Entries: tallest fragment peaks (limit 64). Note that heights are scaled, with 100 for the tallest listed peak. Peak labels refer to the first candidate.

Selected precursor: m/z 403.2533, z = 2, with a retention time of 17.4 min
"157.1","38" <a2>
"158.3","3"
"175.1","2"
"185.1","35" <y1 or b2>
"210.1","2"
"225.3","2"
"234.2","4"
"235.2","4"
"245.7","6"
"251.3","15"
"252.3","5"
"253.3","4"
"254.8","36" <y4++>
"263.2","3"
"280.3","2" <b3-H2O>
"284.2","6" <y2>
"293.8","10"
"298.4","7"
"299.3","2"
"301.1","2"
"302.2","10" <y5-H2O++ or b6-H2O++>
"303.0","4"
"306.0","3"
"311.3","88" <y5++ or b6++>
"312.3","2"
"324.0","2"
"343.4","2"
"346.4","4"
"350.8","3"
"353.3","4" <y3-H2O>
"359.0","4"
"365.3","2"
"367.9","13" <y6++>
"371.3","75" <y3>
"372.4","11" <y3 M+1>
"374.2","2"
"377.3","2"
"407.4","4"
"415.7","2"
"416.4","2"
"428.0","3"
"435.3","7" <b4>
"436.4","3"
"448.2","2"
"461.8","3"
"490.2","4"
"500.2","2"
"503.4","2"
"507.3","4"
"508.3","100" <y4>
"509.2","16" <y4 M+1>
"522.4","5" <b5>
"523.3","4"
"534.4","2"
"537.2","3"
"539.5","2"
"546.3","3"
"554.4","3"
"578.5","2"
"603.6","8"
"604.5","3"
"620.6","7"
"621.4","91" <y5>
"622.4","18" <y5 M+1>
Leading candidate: AILHSVR(+10.01) [very high, 99%]
Modifications: a heavy SILAC label on R7
Precursor error: +9.3 ppm
Intensity explained: 76%
Bond coverage: 5 of 6
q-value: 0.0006

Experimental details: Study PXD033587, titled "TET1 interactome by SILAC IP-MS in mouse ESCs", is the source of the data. The sample derives from Mus musculus. Recorded for this sample: material: embryonic stem cells; silac mix: empty vector IP (light) vs Tet1 FLAG IP (heavy). Digestion: trypsin. Instrument = LTQ Orbitrap Velos; fragmentation = CID. Fragments were measured at unit resolution, so match them within 0.5 m/z.